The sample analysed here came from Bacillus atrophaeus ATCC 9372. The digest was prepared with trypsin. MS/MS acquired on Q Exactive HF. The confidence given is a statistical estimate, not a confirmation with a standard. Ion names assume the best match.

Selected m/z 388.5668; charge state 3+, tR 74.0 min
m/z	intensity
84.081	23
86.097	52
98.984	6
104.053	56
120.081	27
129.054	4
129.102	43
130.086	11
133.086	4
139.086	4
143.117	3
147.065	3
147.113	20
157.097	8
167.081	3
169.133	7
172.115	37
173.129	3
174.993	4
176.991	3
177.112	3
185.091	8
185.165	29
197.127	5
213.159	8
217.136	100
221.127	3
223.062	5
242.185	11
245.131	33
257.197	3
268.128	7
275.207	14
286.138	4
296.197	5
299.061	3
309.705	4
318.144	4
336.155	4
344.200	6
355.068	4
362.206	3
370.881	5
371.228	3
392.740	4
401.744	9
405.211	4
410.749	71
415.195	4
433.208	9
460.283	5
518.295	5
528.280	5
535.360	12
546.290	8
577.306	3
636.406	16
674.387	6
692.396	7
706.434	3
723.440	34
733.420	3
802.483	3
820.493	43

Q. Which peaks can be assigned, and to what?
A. {"147.113": "y1 +K", "275.207": "y2 +K", "535.360": "y4 +FL", "636.406": "y5 +T", "723.440": "y6 +S", "820.493": "y7 +P", "410.749": "y7++", "460.283": "y8++ +V", "245.131": "b2 +MI", "344.200": "b3 +V", "528.280": "b5 +PS", "129.102": "y1-H2O", "130.086": "y1-NH3", "257.197": "y2-H2O", "309.705": "y5-H2O++", "802.483": "y7-H2O", "401.744": "y7-H2O++", "217.136": "a2", "157.097": "internal PS-CO", "167.081": "internal PS-H2O", "169.133": "internal VP-CO", "185.091": "internal PS", "185.165": "internal IV-CO", "197.127": "internal VP", "213.159": "internal IV", "242.185": "internal LK", "268.128": "internal PST-H2O", "286.138": "internal PST", "318.144": "internal STF-H2O", "336.155": "internal STF", "362.206": "internal TFL", "433.208": "internal PSTF", "546.290": "internal PSTFL", "674.387": "internal PSTFLK", "84.081": "imm. K-NH3", "86.097": "imm. L/I", "104.053": "imm. M", "120.081": "imm. F"}

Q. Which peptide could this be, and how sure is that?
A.
  MIVPSTFLKK	high, 99%

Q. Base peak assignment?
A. The ion observed at m/z 217.136 is a2. It represents the first 2 residues (MI), charge 1+, minus CO.

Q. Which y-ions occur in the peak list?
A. y1, y2, y4, y5, y6, y7 and y8.

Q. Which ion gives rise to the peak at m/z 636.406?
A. The annotation at m/z 636.406 is y5, which stands for the last 5 residues (TFLKK), charge 1+.